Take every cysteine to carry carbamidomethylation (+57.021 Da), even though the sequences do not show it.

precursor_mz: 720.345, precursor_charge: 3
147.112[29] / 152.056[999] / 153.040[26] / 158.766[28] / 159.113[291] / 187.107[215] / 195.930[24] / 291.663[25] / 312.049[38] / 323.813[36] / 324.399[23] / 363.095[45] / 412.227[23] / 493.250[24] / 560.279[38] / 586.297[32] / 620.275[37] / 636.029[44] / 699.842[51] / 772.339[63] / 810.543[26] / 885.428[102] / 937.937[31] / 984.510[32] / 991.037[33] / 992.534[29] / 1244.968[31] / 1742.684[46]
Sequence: SVVCSDITQNAVICAEHQK
Confidence: strong, 90%
Explained intensity: 34%
Protein match: RNA helicase (ddx-46, Q965K2)
Residues: 519-537
Precursor neutral mass: 2158.013 Da
Stretches of unproven order: S1-V2, V3-I7, T8-V12, C14-E16, H17-Q18
Matched peaks:
147.11 y1+
159.11 a2+
187.11 b2+
363.10 internal CSD
412.23 y3+
699.84 y12++
772.34 y6+
885.43 y7+

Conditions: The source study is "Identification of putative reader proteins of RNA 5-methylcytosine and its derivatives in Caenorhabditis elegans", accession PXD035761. organism=Caenorhabditis elegans. Conditions of this sample: material: whole worm lysate, RNA bait pulldown; time: gravid adult; medium: NGM plates with E. coli HB101. Cleavage enzyme: trypsin. Data were collected on Q Exactive. The peak lists were processed by MaxQuant, which moves fragments of known charge to their 1+ m/z.